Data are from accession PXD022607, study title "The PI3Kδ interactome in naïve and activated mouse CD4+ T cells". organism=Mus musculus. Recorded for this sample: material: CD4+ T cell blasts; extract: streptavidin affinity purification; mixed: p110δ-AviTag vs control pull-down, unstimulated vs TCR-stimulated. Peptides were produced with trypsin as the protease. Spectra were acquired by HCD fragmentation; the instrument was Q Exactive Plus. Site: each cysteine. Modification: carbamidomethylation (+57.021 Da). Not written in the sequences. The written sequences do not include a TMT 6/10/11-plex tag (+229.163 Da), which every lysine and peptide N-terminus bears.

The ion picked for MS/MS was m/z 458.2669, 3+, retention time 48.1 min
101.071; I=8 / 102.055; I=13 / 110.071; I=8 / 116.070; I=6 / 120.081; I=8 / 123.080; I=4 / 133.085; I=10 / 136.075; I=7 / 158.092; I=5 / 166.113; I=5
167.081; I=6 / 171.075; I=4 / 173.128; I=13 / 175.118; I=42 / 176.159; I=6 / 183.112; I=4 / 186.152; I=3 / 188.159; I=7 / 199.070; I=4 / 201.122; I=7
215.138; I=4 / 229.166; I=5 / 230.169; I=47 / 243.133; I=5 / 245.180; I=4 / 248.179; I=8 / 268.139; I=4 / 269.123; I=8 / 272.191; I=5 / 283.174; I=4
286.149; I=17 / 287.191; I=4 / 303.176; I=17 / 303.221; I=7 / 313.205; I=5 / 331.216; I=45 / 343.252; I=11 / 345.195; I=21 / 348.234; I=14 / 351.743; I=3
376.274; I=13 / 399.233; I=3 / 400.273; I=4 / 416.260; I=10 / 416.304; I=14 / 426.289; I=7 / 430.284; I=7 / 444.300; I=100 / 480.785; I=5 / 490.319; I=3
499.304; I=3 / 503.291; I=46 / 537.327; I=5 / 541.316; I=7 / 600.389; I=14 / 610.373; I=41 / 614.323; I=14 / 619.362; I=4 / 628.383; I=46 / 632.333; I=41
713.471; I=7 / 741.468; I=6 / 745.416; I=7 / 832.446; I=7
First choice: TLPSLESLQR
Estimated confidence: 90%
Other contenders: n/a
Chemical formula: C57[13C]4H106N15[15N]O19 | Theoretical neutral mass: 1371.7925 Da | Source protein: Phosphatidylinositol 3,4,5-trisphosphate 5-phosphatase 1 (Inpp5d, Q9ES52) | Location: 230-239 | Taxon: Mus musculus
Peak assignments: 175.118 is y1+, 303.176 is y2+, 416.260 is y3+, 503.291 is y4+, 632.333 is y5+, 745.416 is y6+, 832.446 is y7+, 331.216 is b1+, 444.300 is b2+, 628.383 is b4+, 741.468 is b5+, 158.092 is y1-NH3+, 286.149 is y2-NH3+, 399.233 is y3-NH3+, 614.323 is y5-H2O+, 426.289 is b2-H2O+, 610.373 is b4-H2O+, 303.221 is a1+, 416.304 is a2+, 600.389 is a4+, 713.471 is a5+, 173.128 is internal SL-CO, 183.112 is internal SL-H2O, 201.122 is internal SL, 215.138 is internal LE-CO, 243.133 is internal LE, 101.071 is immonium Q, 102.055 is immonium E, 230.169 is cleaved tag